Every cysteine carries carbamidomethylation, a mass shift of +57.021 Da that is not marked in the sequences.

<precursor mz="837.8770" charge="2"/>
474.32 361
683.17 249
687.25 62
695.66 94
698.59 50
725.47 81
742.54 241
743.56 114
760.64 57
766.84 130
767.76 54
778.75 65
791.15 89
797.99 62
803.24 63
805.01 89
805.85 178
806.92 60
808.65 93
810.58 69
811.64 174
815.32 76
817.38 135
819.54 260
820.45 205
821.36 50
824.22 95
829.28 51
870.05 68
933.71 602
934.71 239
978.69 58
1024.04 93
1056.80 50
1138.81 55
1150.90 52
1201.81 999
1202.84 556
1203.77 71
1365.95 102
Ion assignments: 933.71 y8, 1201.81 y11 +PGN, 683.17 y12 2+ +Y, 474.32 b3 +M(+15.99)YY, 742.54 b6 +PGN, 1138.81 b10, 819.54 y7-NH3, 725.47 b6-NH3, 829.28 parent-H2O 2+, 743.56 b6 isotope, 934.71 y8 isotope, 1202.84 y11 isotope
Putative peptide: M(+15.99)YYPGNPPTTQFDK
Certainty: 90%
Also possible: none
PTMs: oxidation on M1 | Chemical formula: C76H107N17O24S | Theoretical neutral mass: 1673.7396 Da | Precursor error: -0.1 ppm | Bonds covered: 4 of 13 | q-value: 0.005 | Protein's organism: Selaginella moellendorffii | Precursor neutral mass: 1673.739 Da

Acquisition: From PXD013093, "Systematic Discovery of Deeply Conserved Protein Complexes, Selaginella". Origin (species): Selaginella moellendorffii. Sample conditions: run type: fraction series; material: green tissue; extract: native protein extract, size exclusion chromatography; fraction: SEC fraction 33. Protease for the digest: trypsin. MS used: Orbitrap Fusion Lumos. The fragment scans are low resolution (about ±0.5 m/z).